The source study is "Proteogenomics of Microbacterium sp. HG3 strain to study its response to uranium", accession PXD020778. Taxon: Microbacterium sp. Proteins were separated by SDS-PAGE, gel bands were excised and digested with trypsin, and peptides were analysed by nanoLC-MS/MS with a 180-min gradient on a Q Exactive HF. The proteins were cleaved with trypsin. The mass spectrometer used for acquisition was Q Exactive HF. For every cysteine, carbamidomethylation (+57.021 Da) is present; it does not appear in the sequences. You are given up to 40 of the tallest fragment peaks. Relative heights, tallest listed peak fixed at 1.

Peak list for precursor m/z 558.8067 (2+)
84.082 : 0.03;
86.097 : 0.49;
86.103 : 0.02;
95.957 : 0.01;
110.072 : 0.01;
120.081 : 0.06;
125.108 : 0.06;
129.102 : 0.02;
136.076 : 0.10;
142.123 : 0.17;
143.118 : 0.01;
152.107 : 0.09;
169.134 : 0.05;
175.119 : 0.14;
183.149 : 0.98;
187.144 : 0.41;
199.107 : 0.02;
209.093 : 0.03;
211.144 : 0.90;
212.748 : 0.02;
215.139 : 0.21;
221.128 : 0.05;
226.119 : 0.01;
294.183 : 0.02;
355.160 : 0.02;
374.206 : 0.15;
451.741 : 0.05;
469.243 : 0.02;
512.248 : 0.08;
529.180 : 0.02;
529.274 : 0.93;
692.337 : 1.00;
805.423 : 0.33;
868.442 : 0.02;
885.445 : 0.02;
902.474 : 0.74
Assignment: LTPLYPQER
Estimated confidence: 0.99
Alternative assignments: nothing close
Molecular formula: C51H81N13O15
Monoisotopic mass: 1115.5975 Da
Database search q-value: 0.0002
Identified fragments:
175.119 y(1) +R
529.274 y(4) +PQE
692.337 y(5) +Y
805.423 y(6) +L
902.474 y(7) +P
451.741 y(7)^2+
215.139 b(2) +LT
512.248 y(4)-NH3
885.445 y(7)-NH3
294.183 b(3)-H2O
187.144 a(2)
183.149 int PL-CO
199.107 int TP
211.144 int PL
226.119 int PQ
355.160 int PQE
374.206 int PLY
86.097 imm(L/I)
136.076 imm(Y)